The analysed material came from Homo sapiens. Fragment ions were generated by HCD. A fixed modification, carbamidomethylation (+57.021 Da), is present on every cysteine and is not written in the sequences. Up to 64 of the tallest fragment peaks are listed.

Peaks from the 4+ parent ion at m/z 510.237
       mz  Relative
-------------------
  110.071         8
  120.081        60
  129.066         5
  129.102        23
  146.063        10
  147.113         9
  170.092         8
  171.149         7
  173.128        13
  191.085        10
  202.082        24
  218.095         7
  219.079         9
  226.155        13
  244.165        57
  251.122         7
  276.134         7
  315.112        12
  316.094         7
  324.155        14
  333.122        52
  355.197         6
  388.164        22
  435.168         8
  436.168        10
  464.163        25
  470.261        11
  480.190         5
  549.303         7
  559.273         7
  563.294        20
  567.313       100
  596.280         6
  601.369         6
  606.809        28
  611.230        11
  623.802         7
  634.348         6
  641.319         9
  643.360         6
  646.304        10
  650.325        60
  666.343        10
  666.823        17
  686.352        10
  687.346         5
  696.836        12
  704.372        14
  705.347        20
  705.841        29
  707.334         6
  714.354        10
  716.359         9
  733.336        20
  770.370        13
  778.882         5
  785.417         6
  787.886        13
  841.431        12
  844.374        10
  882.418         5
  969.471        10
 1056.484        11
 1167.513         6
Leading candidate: MSNMFQSSGVQHHPPEPK - 99%
PTMs: none | Elemental formula: C87H132N26O27S2 | Intensity explained: 72% | Source protein: StAR-related lipid transfer protein 7, mitochondrial (STARD7, Q9NQZ5) | Residues: 108-125 | Organism: Homo sapiens | Neutral mass: 2036.919 Da | Residues whose order the peaks leave open: M1-S2, G9-Q11, P15-E16
Fragment annotation: 110.071 = imm H, 120.081 = imm F, 129.102 = y_1-H2O, 147.113 = y_1, 191.085 = a_2, 202.082 = int(SN), 219.079 = b_2, 226.155 = y_2-H2O, 244.165 = y_2, 276.134 = int(FQ), 315.112 = b_3-H2O, 316.094 = b_3-NH3, 324.155 = int(PPE), 333.122 = b_3, 355.197 = y_3-H2O, 436.168 = a_4, 464.163 = b_4, 470.261 = y_4, 480.190 = int(SNMF), 549.303 = y_5-H2O, 563.294 = y_10++, 567.313 = y_5, 606.809 = y_11++, 611.230 = b_5, 641.319 = y_12-H2O++, 650.325 = y_12++, 687.346 = y_6-NH3, 704.372 = y_6, 705.347 = y_13-H2O++, 705.841 = y_13-NH3++, 714.354 = y_13++, 778.882 = y_14-H2O++, 787.886 = y_14++, 841.431 = y_7